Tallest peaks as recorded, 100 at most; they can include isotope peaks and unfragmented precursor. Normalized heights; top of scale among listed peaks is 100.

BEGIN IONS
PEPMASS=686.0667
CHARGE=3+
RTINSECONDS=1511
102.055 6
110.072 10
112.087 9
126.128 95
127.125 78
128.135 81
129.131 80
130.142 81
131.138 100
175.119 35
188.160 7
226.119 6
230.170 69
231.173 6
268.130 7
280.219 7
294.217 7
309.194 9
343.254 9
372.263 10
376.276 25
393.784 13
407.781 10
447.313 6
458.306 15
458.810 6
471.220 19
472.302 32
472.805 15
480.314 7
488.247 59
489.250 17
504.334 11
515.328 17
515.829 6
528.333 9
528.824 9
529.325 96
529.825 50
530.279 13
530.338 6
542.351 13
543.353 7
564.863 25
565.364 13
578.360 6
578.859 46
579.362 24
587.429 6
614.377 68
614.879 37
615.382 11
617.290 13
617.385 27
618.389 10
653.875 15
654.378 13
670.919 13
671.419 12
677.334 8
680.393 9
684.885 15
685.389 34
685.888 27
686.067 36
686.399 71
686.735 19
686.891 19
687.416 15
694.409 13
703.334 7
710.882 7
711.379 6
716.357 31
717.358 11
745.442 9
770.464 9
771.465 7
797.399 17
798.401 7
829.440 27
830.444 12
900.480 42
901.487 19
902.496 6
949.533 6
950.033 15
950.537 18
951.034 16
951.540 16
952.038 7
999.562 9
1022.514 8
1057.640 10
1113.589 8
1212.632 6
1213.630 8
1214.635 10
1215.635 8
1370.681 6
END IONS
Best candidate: (tmt)-K(tmt)VGAENVAIVEPSER
Assignment confidence: 99%
Could also be: nothing close
Chemical formula: C84[13C]8H156N22[15N]2O28
Calculated mass: 2055.1730 Da
Mass error: +2.6 ppm
Explained intensity: 70%
Bonds covered: 12 of 14
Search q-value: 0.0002
Species: Homo sapiens
Observed mass: 2055.178 Da
Matched peaks:
175.119  y1+
488.247  y4+
617.290  y5+
716.357  y6+
829.440  y7+
900.480  y8+
1113.589  y10+
1370.681  y13+
587.429  b1+
294.217  b1++
372.263  b3++
407.781  b4++
472.302  b5++
1057.640  b6+
529.325  b6++
578.859  b7++
614.377  b8++
670.919  b9++
471.220  y4-NH3+
677.334  y13-NH3++
680.393  precursor-NH3+++
686.067  precursor+++
102.055  imm E
112.087  imm R-NH3
230.170  intact tag
126.128  tag reporter
127.125  tag reporter
128.135  tag reporter
129.131  tag reporter
130.142  tag reporter
131.138  tag reporter
231.173  intact tag 13C
472.805  b5++ 13C
489.250  y4+ 13C
529.825  b6++ 13C
579.362  b7++ 13C
614.879  b8++ 13C
615.382  b8++ 13C2
671.419  b9++ 13C
686.399  precursor+++ 13C
686.735  precursor+++ 13C2
717.358  y6+ 13C
830.444  y7+ 13C
901.487  y8+ 13C
902.496  y8+ 13C2

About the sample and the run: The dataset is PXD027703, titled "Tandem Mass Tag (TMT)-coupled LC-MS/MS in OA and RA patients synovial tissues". Sample organism: Homo sapiens. Conditions of this sample: run type: fraction series; material: synovial tissue; mixed groups: rheumatoid arthritis pools and osteoarthritis pools; extract: high pH reversed-phase peptide fraction. Proteins were proteolysed with trypsin. The mass spectrometer used was Q Exactive, with HCD as the fragmentation method.